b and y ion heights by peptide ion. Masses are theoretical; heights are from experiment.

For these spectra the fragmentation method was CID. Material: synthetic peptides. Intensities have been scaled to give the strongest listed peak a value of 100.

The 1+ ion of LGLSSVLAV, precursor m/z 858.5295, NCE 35
302.2074 1 y3
371.2289 4 b4
458.2609 5 b5
488.3079 1 y5
557.3293 38 b6
575.3399 2 y6
670.4134 53 b7
688.4240 4 y7
741.4505 100 b8
745.4454 1 y8

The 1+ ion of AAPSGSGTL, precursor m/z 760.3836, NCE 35
434.2245 3 y5
471.2198 3 b6
528.2413 3 b7
618.3093 100 y7
629.2889 10 b8

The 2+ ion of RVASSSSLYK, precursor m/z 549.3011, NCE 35
310.1761 31 y2
327.2139 2 b3
386.1978 4 y7^2
394.7167 1 b8^2
414.2459 2 b4
423.2602 6 y3
476.2484 2 b9^2
501.2780 3 b5
510.2922 4 y4
588.3100 4 b6
597.3243 1 y5
675.3420 23 b7
684.3563 1 y6
771.3883 7 y7
788.4261 100 b8
842.4254 4 y8
941.4938 5 y9
951.4894 60 b9